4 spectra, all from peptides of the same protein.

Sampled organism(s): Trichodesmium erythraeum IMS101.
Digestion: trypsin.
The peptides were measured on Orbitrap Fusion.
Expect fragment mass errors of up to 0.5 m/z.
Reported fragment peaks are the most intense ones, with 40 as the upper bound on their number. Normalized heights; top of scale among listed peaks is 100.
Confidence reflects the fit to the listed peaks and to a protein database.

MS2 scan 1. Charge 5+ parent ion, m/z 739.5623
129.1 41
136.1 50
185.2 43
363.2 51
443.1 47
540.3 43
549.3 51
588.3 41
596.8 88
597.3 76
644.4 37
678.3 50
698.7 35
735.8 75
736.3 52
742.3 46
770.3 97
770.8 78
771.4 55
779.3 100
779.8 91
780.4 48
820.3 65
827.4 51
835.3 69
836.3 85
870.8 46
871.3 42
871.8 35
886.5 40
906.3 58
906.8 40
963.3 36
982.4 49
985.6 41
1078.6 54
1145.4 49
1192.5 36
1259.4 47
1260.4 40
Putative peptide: KLTLHDQELNYDSLVIATGVSHNYFGNDWSEK
P(correct): 99%
Peak assignments: 129.1 -> y1-H2O+ | 136.1 -> imm(Y) | 363.2 -> y3+ | 549.3 -> y4+ | 596.8 -> b10++ | 678.3 -> b11++ | 742.3 -> y20+++ or y12++ | 779.3 -> b13++ | 820.3 -> y14++ | 835.3 -> y7+ | 836.3 -> b7+ or b14++ | 870.8 -> y15++ | 906.3 -> y16++ | 963.3 -> y17++ | 982.4 -> y8+ | 1078.6 -> b9+ | 1145.4 -> y9+ | 1192.5 -> b10+ | 1259.4 -> y10+ | 1260.4 -> y10+ isotope

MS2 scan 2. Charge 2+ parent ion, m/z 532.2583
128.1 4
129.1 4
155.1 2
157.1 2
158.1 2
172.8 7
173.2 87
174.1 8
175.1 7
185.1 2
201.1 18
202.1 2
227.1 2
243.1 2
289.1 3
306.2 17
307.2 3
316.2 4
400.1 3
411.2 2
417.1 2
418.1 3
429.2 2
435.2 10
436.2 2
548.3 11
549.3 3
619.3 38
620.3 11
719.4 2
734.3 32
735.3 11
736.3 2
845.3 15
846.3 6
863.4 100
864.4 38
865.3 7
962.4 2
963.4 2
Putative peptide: TVEDALEMR
P(correct): 99%
Peak assignments: 157.1 -> y1-H2O+ | 158.1 -> y1-NH3+ | 173.2 -> a2+ | 175.1 -> y1+ | 201.1 -> b2+ | 289.1 -> y2-NH3+ | 306.2 -> y2+ | 418.1 -> y3-NH3+ | 435.2 -> y3+ | 436.2 -> y3+ isotope | 548.3 -> y4+ | 549.3 -> y4+ isotope | 619.3 -> y5+ | 620.3 -> y5+ isotope | 734.3 -> y6+ | 735.3 -> y6+ isotope | 845.3 -> y7-H2O+ | 863.4 -> y7+ | 864.4 -> y7+ isotope | 962.4 -> y8+

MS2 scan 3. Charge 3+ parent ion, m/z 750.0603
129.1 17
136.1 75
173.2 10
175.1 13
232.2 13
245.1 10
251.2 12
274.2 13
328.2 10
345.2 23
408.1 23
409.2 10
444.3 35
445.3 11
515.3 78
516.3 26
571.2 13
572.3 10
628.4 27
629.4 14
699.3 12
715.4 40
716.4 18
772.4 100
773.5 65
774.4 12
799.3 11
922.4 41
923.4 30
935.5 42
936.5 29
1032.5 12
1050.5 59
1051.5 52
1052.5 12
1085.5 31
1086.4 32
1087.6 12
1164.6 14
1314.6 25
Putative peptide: GESLKPFYYIDYGSLAVIGR
P(correct): 99%
Peak assignments: 136.1 -> imm(Y) | 173.2 -> y3++ | 175.1 -> y1+ | 232.2 -> y2+ | 274.2 -> b3+ | 328.2 -> y3-NH3+ | 345.2 -> y3+ | 444.3 -> y4+ | 445.3 -> y4+ isotope | 515.3 -> y5+ | 516.3 -> y5+ isotope | 628.4 -> y6+ | 629.4 -> y6+ isotope | 715.4 -> y7+ | 716.4 -> y7+ isotope | 772.4 -> y8+ | 773.5 -> y8+ isotope | 922.4 -> b8+ | 923.4 -> b8+ isotope | 935.5 -> y9+ | 936.5 -> y9+ isotope | 1050.5 -> y10+ | 1085.5 -> b9+

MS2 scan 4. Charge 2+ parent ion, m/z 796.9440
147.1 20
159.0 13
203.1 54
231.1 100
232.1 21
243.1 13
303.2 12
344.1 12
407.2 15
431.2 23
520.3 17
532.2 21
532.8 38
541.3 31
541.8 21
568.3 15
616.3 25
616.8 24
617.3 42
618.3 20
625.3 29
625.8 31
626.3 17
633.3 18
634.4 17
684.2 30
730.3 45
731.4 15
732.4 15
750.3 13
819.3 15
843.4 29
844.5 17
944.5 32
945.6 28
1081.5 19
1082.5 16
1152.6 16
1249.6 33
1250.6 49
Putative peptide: TEIPAHTILWGAGVK
P(correct): 99%
Peak assignments: 147.1 -> y1+ | 159.0 -> imm(W) | 203.1 -> a2+ | 231.1 -> b2+ | 303.2 -> y3+ | 344.1 -> b3+ | 431.2 -> y5+ | 532.2 -> y10-H2O++ | 541.3 -> y10++ | 616.3 -> y12-H2O++ | 617.3 -> y6+ | 618.3 -> y6+ isotope | 625.8 -> y12++ | 730.3 -> y7+ | 731.4 -> y7+ isotope | 732.4 -> b7-H2O+ | 750.3 -> b7+ | 843.4 -> y8+ | 844.5 -> y8+ isotope | 944.5 -> y9+ | 1081.5 -> y10+ | 1082.5 -> y10+ isotope | 1152.6 -> y11+ | 1249.6 -> y12+

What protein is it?
NADH:ubiquinone reductase (non-electrogenic) (Tery_2062, Q113M1).

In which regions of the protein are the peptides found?
KLTLHDQELNYDSLVIATGVSHNYFGNDWSEK (99-130), TVEDALEMR (136-144), TEIPAHTILWGAGVK (262-276), GESLKPFYYIDYGSLAVIGR (353-372).

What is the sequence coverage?
Sequence coverage: 76/457 residues, 17%.